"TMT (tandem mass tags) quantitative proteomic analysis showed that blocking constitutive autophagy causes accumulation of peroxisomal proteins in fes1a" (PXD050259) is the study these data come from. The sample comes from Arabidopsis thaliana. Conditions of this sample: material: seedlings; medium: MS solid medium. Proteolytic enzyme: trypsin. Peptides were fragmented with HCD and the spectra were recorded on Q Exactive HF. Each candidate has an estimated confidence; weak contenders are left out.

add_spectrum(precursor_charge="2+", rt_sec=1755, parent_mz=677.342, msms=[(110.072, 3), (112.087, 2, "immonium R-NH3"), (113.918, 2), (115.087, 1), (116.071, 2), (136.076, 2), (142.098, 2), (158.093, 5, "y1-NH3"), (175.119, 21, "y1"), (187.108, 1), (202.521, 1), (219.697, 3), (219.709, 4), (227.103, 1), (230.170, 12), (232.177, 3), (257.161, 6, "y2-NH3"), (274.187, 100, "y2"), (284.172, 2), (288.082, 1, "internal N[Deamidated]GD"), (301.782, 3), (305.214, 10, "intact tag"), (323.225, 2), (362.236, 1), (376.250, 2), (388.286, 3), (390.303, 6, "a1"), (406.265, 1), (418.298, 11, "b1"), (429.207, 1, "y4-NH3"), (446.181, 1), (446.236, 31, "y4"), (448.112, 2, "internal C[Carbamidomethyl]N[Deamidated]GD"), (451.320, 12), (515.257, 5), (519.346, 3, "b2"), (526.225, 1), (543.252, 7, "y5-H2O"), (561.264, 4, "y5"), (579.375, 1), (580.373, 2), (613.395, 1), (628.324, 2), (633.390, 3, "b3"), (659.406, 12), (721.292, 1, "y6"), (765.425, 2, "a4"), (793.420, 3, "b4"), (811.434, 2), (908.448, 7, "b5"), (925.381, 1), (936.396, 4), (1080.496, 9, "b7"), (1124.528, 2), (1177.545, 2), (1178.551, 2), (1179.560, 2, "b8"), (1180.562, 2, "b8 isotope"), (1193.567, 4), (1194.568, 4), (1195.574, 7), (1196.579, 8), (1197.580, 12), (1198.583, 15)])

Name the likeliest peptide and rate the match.
[TMTpro]-ITNC[Carbamidomethyl]N[Deamidated]GDVR, 99%

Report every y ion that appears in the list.
y1, y2, y4, y5 and y6.